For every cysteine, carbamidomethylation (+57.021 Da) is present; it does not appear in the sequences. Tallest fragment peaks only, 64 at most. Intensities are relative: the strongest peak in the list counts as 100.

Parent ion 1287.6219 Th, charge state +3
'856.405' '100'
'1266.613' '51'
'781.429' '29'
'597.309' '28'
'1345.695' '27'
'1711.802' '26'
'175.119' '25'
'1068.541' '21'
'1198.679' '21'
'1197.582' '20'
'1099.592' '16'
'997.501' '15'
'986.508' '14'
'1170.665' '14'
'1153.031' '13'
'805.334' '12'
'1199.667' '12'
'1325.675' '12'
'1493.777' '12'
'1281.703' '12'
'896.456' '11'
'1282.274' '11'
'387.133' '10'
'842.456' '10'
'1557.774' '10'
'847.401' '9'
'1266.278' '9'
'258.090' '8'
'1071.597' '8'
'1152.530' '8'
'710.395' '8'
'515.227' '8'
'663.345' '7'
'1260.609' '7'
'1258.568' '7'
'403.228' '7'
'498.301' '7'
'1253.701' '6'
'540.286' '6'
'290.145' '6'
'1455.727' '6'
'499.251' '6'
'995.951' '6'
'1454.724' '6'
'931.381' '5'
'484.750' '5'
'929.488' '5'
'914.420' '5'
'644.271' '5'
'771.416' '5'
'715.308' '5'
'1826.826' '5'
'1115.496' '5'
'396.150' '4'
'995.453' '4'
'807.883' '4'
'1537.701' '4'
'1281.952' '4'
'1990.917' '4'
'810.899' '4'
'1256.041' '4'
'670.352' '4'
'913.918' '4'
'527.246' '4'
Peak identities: 175.119 [y1 +R] | 290.145 [y2 +D] | 403.228 [y3 +L] | 540.286 [y4 +H] | 597.309 [y5 +G] | 710.395 [y6 +I] | 781.429 [y7 +A] | 896.456 [y8 +D] | 997.501 [y9 +T] | 499.251 [y9(2+)] | 1068.541 [y10 +A] | 1197.582 [y11 +E] | 1325.675 [y12 +K] | 663.345 [y12(2+)] | 1454.724 [y13 +E] | 807.883 [y14(2+) +C] | 1711.802 [y15 +P] | 856.405 [y15(2+)] | 1826.826 [y16 +D] | 913.918 [y16(2+)] | 995.453 [y17(2+) +Y] | 1152.530 [y21(2+)] | 1258.568 [y23(2+) +PD] | 498.301 [b4] | 771.416 [b6 +CL] | 842.456 [b7 +A] | 929.488 [b8 +S] | 986.508 [b9 +G] | 1099.592 [b10 +I] | 1345.695 [b12 +VM(ox)] | 1557.774 [b14 +PD] | 847.401 [y15-18(2+)] | 1115.496 [y20-17(2+)] | 484.750 [b9-18(2+)] | 1281.703 [b12-64] | 1493.777 [b14-64] | 1071.597 [a10] | 1266.278 [parent-64(3+)] | 258.090 [int(PC)] | 387.133 [int(PCE)] | 515.227 [int(PCEK)] | 527.246 [int(PDGSGI)] | 644.271 [int(PCEKE)] | 715.308 [int(PCEKEA)] | 914.420 [y16(2+) M+1] | 995.951 [y17(2+) M+1] | 1153.031 [y21(2+) M+1] | 1455.727 [y13 M+1]
Top candidate: RVLECLASGIVM(ox)PDGSGIYDPCEKEATDAIGHLDR
Posterior probability: 0.99
Chemical formula: C162H262N46O57S3
Mass error: +6.7 ppm
From protein: Interleukin enhancer-binding factor 3 (ILF3, Q12906)
Position in protein: 274-308
Species: Homo sapiens

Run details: The sample was prepared from Homo sapiens. Conditions of this sample: clinical group: histologically normal; time: fetal; material: testis; extract: basic reversed-phase peptide fractionation; method: basic reversed-phase fractionation, LTQ Orbitrap Elite; fraction: 25. Protease used: trypsin. Fragmentation by HCD.